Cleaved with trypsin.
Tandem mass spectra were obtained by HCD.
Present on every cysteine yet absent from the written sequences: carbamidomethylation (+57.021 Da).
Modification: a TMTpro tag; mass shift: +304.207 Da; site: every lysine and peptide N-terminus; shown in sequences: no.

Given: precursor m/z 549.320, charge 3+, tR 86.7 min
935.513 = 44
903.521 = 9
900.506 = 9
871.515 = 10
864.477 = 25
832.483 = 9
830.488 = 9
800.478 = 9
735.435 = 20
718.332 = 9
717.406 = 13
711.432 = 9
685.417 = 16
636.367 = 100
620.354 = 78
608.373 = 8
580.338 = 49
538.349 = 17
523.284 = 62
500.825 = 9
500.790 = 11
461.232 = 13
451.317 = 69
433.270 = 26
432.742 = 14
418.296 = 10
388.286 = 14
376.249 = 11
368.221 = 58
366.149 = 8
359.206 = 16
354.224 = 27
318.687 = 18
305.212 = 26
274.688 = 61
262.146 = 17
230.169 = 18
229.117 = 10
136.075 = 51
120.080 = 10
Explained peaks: {"451.32": "y1 +K", "274.69": "y2^2 +P", "711.43": "y3 +Y", "376.25": "b1 +A", "523.28": "b2 +M[+15.9949]", "636.37": "b3 +I", "735.44": "b4 +V", "864.48": "b5 +E", "935.51": "b6 +A", "800.48": "b5-64", "871.52": "b6-64", "608.37": "a3", "229.12": "internal VE", "136.08": "imm(Y)", "305.21": "cleaved tag"}
Rank 1: AM[+15.9949]IVEAYPK - confident
PTMs: oxidation on M2
Monoisotopic mass: 1644.9406 Da
Bond coverage: 8 of 8
Measured neutral mass: 1644.938 Da